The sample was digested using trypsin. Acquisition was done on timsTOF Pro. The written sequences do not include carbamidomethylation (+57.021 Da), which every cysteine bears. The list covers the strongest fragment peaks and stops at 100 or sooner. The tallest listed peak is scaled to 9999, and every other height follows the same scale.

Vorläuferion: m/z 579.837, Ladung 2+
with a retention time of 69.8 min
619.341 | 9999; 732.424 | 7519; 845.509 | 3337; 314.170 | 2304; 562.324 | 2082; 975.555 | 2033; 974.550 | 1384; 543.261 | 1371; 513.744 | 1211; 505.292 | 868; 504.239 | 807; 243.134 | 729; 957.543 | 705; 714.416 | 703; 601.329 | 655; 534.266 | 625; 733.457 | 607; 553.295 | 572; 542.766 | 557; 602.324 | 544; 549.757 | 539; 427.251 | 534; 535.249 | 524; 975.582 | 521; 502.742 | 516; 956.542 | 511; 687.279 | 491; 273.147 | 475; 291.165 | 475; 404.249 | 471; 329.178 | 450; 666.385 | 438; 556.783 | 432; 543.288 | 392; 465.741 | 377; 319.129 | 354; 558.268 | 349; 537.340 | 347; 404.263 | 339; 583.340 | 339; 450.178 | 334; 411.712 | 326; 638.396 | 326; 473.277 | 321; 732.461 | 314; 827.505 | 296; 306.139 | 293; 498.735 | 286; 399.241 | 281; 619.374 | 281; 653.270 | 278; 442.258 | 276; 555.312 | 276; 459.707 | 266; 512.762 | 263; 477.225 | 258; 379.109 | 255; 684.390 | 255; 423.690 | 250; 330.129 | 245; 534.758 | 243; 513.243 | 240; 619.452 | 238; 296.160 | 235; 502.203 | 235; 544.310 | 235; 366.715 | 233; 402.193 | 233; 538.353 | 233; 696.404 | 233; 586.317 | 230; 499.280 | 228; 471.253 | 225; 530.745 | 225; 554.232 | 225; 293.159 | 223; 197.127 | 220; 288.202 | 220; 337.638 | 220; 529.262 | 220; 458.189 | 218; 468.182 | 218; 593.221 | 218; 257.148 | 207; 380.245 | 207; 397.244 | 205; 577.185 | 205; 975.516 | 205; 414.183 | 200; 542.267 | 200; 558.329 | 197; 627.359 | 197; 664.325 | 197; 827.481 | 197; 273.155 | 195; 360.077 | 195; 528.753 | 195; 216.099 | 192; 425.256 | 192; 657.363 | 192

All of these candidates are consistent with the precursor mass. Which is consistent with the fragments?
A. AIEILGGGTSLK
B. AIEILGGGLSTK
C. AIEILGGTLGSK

C, which is AIEILGGTLGSK.

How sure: 0.99
Interpreted peaks: 291.165 y3+; 404.249 y4+; 505.292 y5+; 562.324 y6+; 619.341 y7+; 732.424 y8+; 366.715 y8++; 845.509 y9+; 974.550 y10+; 314.170 b3+; 427.251 b4+; 273.155 y3-H2O+; 544.310 y6-H2O+; 273.147 y6-NH3++; 601.329 y7-H2O+; 714.416 y8-H2O+; 827.505 y9-H2O+; 956.542 y10-H2O+; 296.160 b3-H2O+; 216.099 int(GGT); 243.134 int(IE); 329.178 int(LGGT)